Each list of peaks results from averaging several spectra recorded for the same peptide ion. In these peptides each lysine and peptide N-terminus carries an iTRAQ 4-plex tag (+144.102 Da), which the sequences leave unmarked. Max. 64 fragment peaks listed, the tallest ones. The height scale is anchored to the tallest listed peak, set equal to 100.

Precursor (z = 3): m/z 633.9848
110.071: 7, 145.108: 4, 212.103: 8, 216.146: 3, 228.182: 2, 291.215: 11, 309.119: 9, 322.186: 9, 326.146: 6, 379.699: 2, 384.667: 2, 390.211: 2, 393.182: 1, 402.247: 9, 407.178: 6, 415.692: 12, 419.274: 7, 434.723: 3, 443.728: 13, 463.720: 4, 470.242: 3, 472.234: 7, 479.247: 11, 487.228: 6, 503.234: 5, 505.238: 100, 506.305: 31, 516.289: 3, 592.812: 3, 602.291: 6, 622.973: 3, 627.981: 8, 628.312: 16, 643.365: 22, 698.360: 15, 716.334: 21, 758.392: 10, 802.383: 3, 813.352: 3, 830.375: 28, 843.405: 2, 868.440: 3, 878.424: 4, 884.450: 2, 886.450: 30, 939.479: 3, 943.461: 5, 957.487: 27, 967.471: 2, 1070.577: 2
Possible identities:
- ASSDPNNLAGADHSQK | firm, 99%
PTMs: only the fixed ones; Chemical formula: C72[13C]6H126N24[15N]2O29; Monoisotopic mass: 1898.9326 Da; Matched intensity: 87%
Peak annotations: 110.07 -> imm H, 145.11 -> intact tag, 212.10 -> int(PN), 216.15 -> b1, 291.22 -> y1, 322.19 -> y4^2, 326.15 -> int(PNN), 379.70 -> y5^2, 390.21 -> b3, 402.25 -> y2-NH3, 419.27 -> y2, 434.72 -> y7-H2O^2, 443.73 -> y7^2, 470.24 -> y8-H2O^2, 479.25 -> y8^2, 487.23 -> b4-H2O, 505.24 -> b4, 506.31 -> y3, 592.81 -> y10^2, 602.29 -> b5, 627.98 -> parent-H2O^3, 628.31 -> parent-NH3^3, 643.37 -> y4, 698.36 -> y12^2, 716.33 -> b6, 758.39 -> y5, 802.38 -> a7, 813.35 -> b7-NH3, 830.38 -> b7, 868.44 -> y7-H2O, 886.45 -> y7, 939.48 -> y8-H2O, 943.46 -> b8, 957.49 -> y8, 1070.58 -> y9

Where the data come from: Material from Plasmodium falciparum was analysed. Peptides were fragmented with HCD.